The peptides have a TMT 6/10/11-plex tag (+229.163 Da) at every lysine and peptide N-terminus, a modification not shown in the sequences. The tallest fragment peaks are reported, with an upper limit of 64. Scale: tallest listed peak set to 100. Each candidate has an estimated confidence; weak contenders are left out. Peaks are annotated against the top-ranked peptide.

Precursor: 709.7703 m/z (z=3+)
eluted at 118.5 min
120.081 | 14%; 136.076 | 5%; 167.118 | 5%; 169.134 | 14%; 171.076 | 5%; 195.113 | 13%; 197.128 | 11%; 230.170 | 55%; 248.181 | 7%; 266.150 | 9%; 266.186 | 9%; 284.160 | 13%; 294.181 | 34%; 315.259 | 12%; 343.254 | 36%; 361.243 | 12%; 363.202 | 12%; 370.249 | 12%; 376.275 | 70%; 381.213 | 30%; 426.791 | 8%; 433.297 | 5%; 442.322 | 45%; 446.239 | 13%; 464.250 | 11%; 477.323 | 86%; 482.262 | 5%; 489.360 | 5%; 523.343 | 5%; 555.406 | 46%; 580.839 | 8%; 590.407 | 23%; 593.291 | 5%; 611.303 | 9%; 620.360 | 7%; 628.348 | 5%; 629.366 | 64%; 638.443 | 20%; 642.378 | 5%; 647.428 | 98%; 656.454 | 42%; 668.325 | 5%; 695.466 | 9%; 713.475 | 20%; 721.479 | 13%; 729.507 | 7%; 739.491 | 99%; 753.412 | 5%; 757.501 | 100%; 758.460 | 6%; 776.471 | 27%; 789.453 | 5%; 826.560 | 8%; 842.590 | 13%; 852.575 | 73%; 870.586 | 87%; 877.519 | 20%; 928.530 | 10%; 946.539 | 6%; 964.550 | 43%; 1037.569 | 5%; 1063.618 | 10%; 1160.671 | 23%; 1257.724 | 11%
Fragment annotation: [(167.118, "internal PP-CO"), (169.134, "internal PV-CO"), (195.113, "internal PP"), (197.128, "internal PV"), (230.170, "whole tag"), (266.150, "internal PVS-H2O"), (284.160, "internal PVS"), (294.181, "internal PPV"), (315.259, "a1+"), (343.254, "b1+"), (376.275, "y1+"), (381.213, "internal PPVS"), (442.322, "b2+"), (477.323, "y2+"), (482.262, "internal PPVST"), (555.406, "b3+"), (580.839, "y9++"), (590.407, "y3+"), (611.303, "internal PPVSTE"), (620.360, "y10-H2O++"), (629.366, "y10++"), (638.443, "b4-H2O+"), (647.428, "y4+"), (656.454, "b4+"), (729.507, "a5+"), (739.491, "b5-H2O+"), (757.501, "b5+"), (758.460, "y5-H2O+"), (776.471, "y5+"), (842.590, "a6+"), (852.575, "b6-H2O+"), (870.586, "b6+"), (877.519, "y6+"), (946.539, "y7-H2O+"), (964.550, "y7+"), (1063.618, "y8+"), (1160.671, "y9+"), (1257.724, "y10+")]
Possible sequences:
* IVITTLPPVSTEGLTK 99%
Formula: C92[13C]8H173N19[15N]2O28
Error: -3.6 ppm
Backbone bonds with an ion: 15 of 15
Protein match: 1-acyl-sn-glycerol-3-phosphate acyltransferase (Agpat1, Q9VYJ4)
Protein's organism: Drosophila melanogaster
Stretches of unproven order: none

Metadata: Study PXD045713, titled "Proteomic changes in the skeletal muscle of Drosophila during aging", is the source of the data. This one is from Drosophila melanogaster. Recorded for this sample: run type: fraction series; strain: w1118; material: thorax (skeletal muscle), male; mixed conditions: age 1 week and 8 weeks; fraction: 12. Protease used: trypsin. Fragmentation was carried out by HCD, with Orbitrap Fusion as the instrument.